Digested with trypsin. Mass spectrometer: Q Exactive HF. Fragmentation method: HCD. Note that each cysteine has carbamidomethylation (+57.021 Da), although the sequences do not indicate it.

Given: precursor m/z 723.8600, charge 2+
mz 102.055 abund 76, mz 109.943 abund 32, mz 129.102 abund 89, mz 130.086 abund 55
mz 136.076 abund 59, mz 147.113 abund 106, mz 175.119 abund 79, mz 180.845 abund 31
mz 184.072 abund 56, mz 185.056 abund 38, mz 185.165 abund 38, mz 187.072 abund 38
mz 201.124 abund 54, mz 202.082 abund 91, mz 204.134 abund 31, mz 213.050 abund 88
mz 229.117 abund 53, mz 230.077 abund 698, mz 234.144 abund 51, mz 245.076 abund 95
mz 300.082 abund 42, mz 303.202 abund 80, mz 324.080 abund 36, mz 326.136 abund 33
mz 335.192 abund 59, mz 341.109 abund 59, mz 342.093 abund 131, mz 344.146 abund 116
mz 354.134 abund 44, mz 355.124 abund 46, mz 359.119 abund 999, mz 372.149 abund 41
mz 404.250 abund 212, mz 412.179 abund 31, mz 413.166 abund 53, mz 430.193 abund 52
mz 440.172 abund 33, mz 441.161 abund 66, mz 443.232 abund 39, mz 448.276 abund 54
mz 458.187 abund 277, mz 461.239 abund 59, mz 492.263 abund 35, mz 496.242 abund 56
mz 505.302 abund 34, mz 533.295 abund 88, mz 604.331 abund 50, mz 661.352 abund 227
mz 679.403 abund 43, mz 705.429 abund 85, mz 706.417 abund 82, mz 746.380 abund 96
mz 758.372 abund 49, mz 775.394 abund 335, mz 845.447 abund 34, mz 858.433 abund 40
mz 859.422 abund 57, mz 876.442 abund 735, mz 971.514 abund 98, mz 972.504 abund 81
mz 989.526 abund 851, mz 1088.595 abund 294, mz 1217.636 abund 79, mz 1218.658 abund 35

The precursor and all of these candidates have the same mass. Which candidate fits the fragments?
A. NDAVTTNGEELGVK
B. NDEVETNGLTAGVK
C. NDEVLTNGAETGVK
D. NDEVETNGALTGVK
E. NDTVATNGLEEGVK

(C)
b and y ions that find a matching peak: 5 for A, 8 for B, 14 for C, 9 for D and 6 for E.

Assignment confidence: firm, 99%
Ion assignments: {"102.055": "imm E", "129.102": "y1-H2O", "130.086": "y1-NH3", "147.113": "y1", "201.124": "int. EV-CO", "202.082": "a2", "213.050": "b2-NH3", "229.117": "int. EV", "230.077": "b2", "245.076": "int. DE", "303.202": "y3", "326.136": "int. DEV-H2O", "341.109": "b3-H2O", "342.093": "b3-NH3", "344.146": "int. DEV", "359.119": "b3", "372.149": "int. NGAE", "404.250": "y4", "430.193": "a4", "441.161": "b4-NH3", "458.187": "b4", "533.295": "y5", "604.331": "y6", "661.352": "y7", "758.372": "y8-NH3", "775.394": "y8", "858.433": "y9-H2O", "859.422": "y9-NH3", "876.442": "y9", "971.514": "y10-H2O", "972.504": "y10-NH3", "989.526": "y10", "1088.595": "y11", "1217.636": "y12"}